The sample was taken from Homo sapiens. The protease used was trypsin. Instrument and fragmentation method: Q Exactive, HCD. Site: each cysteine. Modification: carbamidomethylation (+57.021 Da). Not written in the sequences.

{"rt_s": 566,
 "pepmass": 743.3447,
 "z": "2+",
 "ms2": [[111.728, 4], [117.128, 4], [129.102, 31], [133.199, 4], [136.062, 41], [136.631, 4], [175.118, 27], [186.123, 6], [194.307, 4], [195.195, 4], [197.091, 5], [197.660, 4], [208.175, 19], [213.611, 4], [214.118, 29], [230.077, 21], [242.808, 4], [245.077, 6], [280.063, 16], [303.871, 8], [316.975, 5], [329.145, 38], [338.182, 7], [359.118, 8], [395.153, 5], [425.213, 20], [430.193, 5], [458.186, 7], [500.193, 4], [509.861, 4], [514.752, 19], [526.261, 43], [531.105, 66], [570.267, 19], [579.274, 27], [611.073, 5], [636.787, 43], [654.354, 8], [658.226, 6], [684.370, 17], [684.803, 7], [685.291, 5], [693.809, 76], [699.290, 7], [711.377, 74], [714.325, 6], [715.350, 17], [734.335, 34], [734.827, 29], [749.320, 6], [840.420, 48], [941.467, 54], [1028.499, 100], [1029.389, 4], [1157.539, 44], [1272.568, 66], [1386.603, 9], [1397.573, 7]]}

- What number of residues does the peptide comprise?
  Residues: 13.

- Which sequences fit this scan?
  {"VNDESTEGKTSYR": "99%"}

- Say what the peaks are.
  175.118 is y1, 186.123 is a2, 197.091 is b2-NH3, 214.118 is b2, 230.077 is internal-ND, 245.077 is internal-DE, 329.145 is b3, 338.182 is y2, 359.118 is internal-NDE, 425.213 is y3, 430.193 is a4, 458.186 is b4, 514.752 is y9^2, 526.261 is y4, 570.267 is y10-H2O^2, 579.274 is y10^2, 636.787 is y11^2, 654.354 is y5, 684.803 is y12-H2O^2, 685.291 is y12-NH3^2, 693.809 is y12^2, 711.377 is y6, 734.335 is prec-H2O^2, 734.827 is prec-NH3^2, 840.420 is y7, 941.467 is y8, 1028.499 is y9, 1157.539 is y10, 1272.568 is y11, 1386.603 is y12

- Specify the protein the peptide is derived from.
  Apolipoprotein B-100 (APOB, P04114), residues 1079 to 1091.

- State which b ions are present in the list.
  b2, b3 and b4.

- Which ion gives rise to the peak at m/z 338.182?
  The peak at m/z 338.182 is assigned to y2, which represents the last 2 residues (YR), charge 1+.

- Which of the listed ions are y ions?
  y1, y2, y3, y4, y5, y6, y7, y8, y9, y10, y11 and y12.